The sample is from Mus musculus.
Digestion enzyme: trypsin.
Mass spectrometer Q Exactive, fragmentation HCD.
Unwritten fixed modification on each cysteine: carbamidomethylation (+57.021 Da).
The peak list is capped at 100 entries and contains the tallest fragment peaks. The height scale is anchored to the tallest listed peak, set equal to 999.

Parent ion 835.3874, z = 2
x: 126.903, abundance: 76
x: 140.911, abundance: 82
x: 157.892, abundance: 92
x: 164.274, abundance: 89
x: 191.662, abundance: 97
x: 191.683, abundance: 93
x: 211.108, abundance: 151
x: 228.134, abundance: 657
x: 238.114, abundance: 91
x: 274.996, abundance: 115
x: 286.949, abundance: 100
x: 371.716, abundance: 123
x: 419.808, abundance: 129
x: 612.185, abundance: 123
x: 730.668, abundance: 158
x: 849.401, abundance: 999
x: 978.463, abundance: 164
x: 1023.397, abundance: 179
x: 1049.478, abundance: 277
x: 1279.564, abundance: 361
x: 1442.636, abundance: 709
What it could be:
- VQYTEAEPYHNYR - 90%
Monoisotopic mass: 1668.7532 Da
Precursor mass error: +4.2 ppm
Share of listed intensity explained: 65%
Bonds covered: 4 of 12
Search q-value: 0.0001
Protein match: Zinc finger CCCH domain-containing protein 18 (Zc3h18, Q0P678)
Residues: 386-398
Precursor neutral mass: 1668.760 Da
Order not shown by the fragments: V1-Q2, T4-E5, A6-E7, P8-R13
Interpreted peaks:
211.108,b2-NH3+
228.134,b2+
849.401,y6+
1049.478,y8+
1279.564,y10+
1442.636,y11+